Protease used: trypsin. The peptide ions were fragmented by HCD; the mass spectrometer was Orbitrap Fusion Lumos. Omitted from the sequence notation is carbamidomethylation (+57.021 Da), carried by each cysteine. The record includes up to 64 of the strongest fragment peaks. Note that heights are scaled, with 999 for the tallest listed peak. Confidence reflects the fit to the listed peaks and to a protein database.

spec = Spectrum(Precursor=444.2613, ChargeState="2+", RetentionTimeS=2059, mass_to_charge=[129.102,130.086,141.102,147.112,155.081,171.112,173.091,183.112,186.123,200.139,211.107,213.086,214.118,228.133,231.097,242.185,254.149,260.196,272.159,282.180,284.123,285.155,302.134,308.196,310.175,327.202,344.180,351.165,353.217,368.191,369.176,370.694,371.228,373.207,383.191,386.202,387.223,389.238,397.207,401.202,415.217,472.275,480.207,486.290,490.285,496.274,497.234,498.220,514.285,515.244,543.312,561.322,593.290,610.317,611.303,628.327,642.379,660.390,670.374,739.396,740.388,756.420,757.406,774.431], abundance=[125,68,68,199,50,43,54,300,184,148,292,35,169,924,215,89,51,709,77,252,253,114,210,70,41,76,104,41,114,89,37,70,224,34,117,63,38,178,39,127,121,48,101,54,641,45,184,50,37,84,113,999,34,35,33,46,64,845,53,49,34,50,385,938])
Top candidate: INVATELK, secure
Mods: none; Calculated mass: 886.5124 Da; Explained intensity: 82%; Bonds covered: 7 of 7; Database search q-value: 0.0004
Identified fragments:
- y1, 147.112
- y2, 260.196
- y3, 389.238
- y4, 490.285
- y5, 561.322
- y6, 660.390
- y7, 774.431
- b2, 228.133
- b3, 327.202
- b6, 628.327
- y1-H2O, 129.102
- y1-NH3, 130.086
- y2-H2O, 242.185
- y3-H2O, 371.228
- y4-H2O, 472.275
- y5-H2O, 543.312
- y5-H2O 2+, 272.159
- y6-H2O, 642.379
- y7-H2O, 756.420
- y7-NH3, 757.406
- b2-NH3, 211.107
- b3-NH3, 310.175
- b6-H2O, 610.317
- b6-NH3, 611.303
- a2, 200.139
- internal AT-H2O, 155.081
- internal VA, 171.112
- internal AT, 173.091
- internal NV-CO, 186.123
- internal TE-H2O, 213.086
- internal NV, 214.118
- internal TE, 231.097
- internal ATE-H2O, 284.123
- internal NVA, 285.155
- internal ATE, 302.134
- internal TEL, 344.180
- internal NVAT, 386.202
- internal VATE, 401.202
- internal ATEL, 415.217